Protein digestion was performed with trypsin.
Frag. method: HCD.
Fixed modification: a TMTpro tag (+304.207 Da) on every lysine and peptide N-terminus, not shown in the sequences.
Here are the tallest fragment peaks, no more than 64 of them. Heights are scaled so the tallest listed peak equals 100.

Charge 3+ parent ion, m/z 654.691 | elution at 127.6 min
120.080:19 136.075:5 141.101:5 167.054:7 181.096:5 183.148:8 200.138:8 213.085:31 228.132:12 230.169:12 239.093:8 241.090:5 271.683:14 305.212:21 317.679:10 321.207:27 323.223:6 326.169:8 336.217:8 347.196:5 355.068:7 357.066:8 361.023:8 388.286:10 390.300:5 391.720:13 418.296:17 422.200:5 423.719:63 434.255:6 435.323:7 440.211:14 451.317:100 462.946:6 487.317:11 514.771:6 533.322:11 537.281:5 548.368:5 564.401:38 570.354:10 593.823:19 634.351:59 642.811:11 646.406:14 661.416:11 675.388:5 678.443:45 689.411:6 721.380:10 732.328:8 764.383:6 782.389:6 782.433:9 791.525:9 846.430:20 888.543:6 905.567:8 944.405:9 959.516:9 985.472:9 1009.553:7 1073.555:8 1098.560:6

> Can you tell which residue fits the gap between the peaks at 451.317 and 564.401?
The match is leucine or isoleucine (L/I): gap 113.084, residue mass 113.084.

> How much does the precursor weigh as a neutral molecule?
1961.051 Da [(m/z − 1.00728) × 3].

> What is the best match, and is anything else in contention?
IS(ph)M(ox)PDLNLNLK
Reliability: confident, 99%
Other candidates: none found

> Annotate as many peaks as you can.
200.138 int. LN-CO
213.085 int. PD
228.132 int. LN
305.212 tag ion
326.169 int. PDL
390.300 a1
418.296 b1
440.211 int. PDLN
451.317 y1
487.317 b2-H3PO4
564.401 y2
634.351 b3-H3PO4
661.416 y3-NH3
678.443 y3
732.328 b3
791.525 y4
846.430 b5-H3PO4
888.543 y5-NH3
905.567 y5
944.405 b5
959.516 b6-H3PO4
1073.555 b7-H3PO4

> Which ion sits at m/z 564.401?
Ion y2 is the peak at m/z 564.401: the last 2 residues (LK), charge 1+.

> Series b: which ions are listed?
b1, b3 and b5.

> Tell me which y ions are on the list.
y1, y2, y3, y4 and y5.